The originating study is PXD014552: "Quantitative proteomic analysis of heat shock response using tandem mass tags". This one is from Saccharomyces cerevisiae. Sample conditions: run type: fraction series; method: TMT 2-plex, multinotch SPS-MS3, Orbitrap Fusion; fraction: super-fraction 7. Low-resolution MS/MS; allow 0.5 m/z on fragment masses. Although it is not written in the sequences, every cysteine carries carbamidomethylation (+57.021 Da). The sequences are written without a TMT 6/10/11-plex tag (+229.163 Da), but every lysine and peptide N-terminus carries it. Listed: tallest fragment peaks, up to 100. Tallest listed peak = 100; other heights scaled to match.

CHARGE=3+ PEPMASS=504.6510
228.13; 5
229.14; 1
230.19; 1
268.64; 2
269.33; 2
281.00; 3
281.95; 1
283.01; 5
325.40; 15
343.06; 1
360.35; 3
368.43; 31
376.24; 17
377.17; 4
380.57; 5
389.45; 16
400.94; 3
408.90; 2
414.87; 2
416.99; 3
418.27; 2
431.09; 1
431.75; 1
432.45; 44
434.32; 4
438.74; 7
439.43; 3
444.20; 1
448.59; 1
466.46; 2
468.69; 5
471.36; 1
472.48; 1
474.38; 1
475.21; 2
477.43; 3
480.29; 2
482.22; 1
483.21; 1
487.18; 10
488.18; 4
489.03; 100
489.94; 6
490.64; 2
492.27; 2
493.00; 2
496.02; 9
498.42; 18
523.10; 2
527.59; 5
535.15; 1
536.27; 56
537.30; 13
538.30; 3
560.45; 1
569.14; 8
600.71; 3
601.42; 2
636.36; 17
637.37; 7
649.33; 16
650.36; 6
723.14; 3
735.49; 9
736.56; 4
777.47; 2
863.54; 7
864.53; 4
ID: IPPVVQLCK (near certain)
Error: +0.0 ppm; Bonds covered: 5 of 8; Protein: Nuclear cap-binding protein complex subunit 1 (STO1, P34160); Residues: 29-37; Organism: Saccharomyces cerevisiae; Neutral mass: 1510.931 Da; Stretches of unproven order: I1-V4
Identified fragments:
m/z 489.03: b(7)^2+
m/z 536.27: y(2)
m/z 432.45: b(6)^2+
m/z 368.43: b(5)^2+
m/z 636.36: b(4)
m/z 376.24: y(1)
m/z 649.33: y(3)
m/z 389.45: y(4)^2+
m/z 325.40: y(3)^2+
m/z 735.49: b(5)
m/z 569.14: b(8)^2+
m/z 637.37: b(4) isotope
m/z 438.74: y(5)^2+
m/z 863.54: b(6)
m/z 650.36: y(3) isotope
m/z 736.56: b(5) isotope
m/z 377.17: y(1) isotope
m/z 864.53: b(6) isotope
m/z 268.64: y(2)^2+